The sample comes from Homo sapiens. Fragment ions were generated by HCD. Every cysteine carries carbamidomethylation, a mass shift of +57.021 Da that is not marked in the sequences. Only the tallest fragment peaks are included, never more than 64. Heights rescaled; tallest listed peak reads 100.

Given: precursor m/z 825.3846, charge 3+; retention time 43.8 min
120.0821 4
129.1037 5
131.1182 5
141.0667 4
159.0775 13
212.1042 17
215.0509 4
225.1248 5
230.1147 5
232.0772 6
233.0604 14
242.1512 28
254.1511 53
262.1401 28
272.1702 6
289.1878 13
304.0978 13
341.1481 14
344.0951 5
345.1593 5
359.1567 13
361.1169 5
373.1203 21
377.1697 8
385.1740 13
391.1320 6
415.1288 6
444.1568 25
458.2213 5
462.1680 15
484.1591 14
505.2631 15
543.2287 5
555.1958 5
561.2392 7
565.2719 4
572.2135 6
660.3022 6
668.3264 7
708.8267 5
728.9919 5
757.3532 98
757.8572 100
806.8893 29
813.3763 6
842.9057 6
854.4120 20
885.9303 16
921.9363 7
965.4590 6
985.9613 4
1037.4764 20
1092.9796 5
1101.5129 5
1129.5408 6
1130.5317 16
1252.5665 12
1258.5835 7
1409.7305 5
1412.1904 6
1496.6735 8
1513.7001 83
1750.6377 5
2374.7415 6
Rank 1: TLQCEASAVPSAEFQWYKDDK with an M+1 precursor
ID confidence: 90%
Mods: only the fixed ones
Calculated monoisotopic mass: 2472.1267 Da
Share of listed intensity explained: 55%
Order not fixed by the main ion series: T1-C4, E5-A6, S7-A8, S11-A12, F14-Q15, D20-K21
Marked peaks:
| m/z | ion |
|---|---|
| 120.08 | imm F |
| 129.10 | y1-H2O |
| 212.10 | ASA-H2O internal |
| 230.11 | ASA internal |
| 262.14 | y2 |
| 359.16 | y3-H2O |
| 361.12 | CEA internal |
| 377.17 | y3 |
| 385.17 | PSAE internal |
| 505.26 | y4 |
| 565.27 | y8^2+ |
| 660.30 | PSAEFQ internal |
| 668.33 | y5 |
| 708.83 | y11^2+ |
| 757.35 | y12^2+ |
| 757.86 | y12^2+ M+1 |
| 806.89 | y13^2+ |
| 854.41 | y6 |
| 885.93 | y15^2+ |
| 985.96 | y17^2+ |
| 1129.54 | y8 |
| 1258.58 | y9 |
| 1496.67 | y12-NH3 |
| 1513.70 | y12 |